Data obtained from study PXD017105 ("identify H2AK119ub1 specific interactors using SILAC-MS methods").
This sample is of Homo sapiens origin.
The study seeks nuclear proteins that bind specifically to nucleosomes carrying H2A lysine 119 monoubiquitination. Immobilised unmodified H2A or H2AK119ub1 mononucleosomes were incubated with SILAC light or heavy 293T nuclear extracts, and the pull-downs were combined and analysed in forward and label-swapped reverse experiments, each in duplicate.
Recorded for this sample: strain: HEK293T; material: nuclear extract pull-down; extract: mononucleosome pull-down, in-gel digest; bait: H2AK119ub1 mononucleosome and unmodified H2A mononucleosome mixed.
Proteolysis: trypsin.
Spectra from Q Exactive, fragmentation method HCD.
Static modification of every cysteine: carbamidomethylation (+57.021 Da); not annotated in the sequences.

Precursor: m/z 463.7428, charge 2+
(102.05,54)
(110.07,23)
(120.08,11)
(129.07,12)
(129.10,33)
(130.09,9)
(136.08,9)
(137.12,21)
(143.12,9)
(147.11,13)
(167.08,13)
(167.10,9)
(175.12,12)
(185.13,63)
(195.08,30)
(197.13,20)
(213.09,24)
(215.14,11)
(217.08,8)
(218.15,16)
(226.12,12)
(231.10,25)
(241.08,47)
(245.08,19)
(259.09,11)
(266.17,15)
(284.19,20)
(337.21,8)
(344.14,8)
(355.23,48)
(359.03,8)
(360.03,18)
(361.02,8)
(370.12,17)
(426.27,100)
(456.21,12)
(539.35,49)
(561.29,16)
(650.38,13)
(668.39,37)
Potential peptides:
1. EEELAAVR[Label:13C(6)15N(4)] - 99%
Modified residues: a heavy SILAC label on R8
Chemical formula: C32[13C]6H65N7[15N]4O15
Calculated mass: 925.4744 Da
Mass error: -3.6 ppm
Cleavages seen: 6 of 7
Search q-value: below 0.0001
Neutral mass: 925.471 Da
Order not fixed by the main ion series: none
Peak assignments: 102.05 (a1), 185.13 (y1), 231.10 (a2), 241.08 (b2-18), 259.09 (b2), 284.19 (y2), 355.23 (y3), 370.12 (b3-18), 426.27 (y4), 539.35 (y5), 650.38 (y6-18), 668.39 (y6)